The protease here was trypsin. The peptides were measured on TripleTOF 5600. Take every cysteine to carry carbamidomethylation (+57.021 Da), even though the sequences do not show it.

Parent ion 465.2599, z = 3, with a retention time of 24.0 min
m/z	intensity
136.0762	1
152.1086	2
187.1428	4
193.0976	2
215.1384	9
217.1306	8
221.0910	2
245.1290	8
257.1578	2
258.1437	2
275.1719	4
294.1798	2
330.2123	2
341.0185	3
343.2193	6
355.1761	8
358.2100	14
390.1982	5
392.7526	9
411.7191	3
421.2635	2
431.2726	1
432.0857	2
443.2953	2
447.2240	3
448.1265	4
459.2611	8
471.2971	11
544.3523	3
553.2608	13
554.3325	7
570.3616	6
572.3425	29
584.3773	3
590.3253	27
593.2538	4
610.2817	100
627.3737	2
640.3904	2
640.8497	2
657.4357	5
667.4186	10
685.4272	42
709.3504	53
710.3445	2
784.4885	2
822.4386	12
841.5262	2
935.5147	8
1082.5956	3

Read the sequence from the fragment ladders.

Precursor record: m/z 465.2599 | charge 3+ | neutral mass 1392.758 Da.

y-ion ladder, read starting at the C-terminus, from H2O plus a proton (19.018):
y2 275.1719: +256.1541 = possibly K + Q (order not shown)
y3 390.1982: +115.0263 = D
y4 553.2608: +163.0626 = Y
y5 610.2817: +57.0209 = G
y6 709.3504: +99.0687 = V
y7 822.4386: +113.0882 = L/I
y8 935.5147: +113.0761 = L/I
y9 1082.5956: +147.0809 = F
From the final y ion to the full peptide (MH+): 311.17 = an open gap

b-ion series, N-terminus onward, starting at 1.007 (a proton):
b2 215.1384: +214.1311 = possibly L/I + T (order not shown)
b4 459.2611: +244.1227 = possibly F + P, or L/I + M (order not shown)
b5 572.3425: +113.0814 = L/I
b6 685.4272: +113.0847 = L/I
b7 784.4885: +99.0613 = V
b8 841.5262: +57.0377 = G

Between the cleavages of b 215.1384 and y 1082.5956, by the precursor mass: 97.04 = P

Reading, N- to C-terminus: [214.1311]PFLLVGYD[256.1541] (unresolved stretches are given as masses). Leu and Ile weigh the same, so both are written L.

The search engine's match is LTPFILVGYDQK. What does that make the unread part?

- LT: calculated 214.132, observed 214.1311
- QK: calculated 256.154, observed 256.1541
The whole peptide comes to 1392.765 Da, against 1392.758 measured.

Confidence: high, 99%
Peak labels: y2 = 275.17, y3 = 390.20, y4 = 553.26, y5 = 610.28, y6 = 709.35, y6 2+ = 355.18, y7 = 822.44, y7 2+ = 411.72, y8 = 935.51, y9 = 1082.60, y10 2+ = 590.33, y11 2+ = 640.85, b2 = 215.14, b4 = 459.26, b5 = 572.34, b6 = 685.43, b7 = 784.49, b8 = 841.53, y2-NH3 = 258.14, y5-NH3 = 593.25, b3-H2O = 294.18, b5-H2O = 554.33, b6-H2O = 667.42, a2 = 187.14, a5 = 544.35, a6 = 657.44, int GY-CO = 193.10, int GY = 221.09, int PF = 245.13, int PFI = 358.21, int PFIL = 471.30, int PFILV = 570.36, immonium Y = 136.08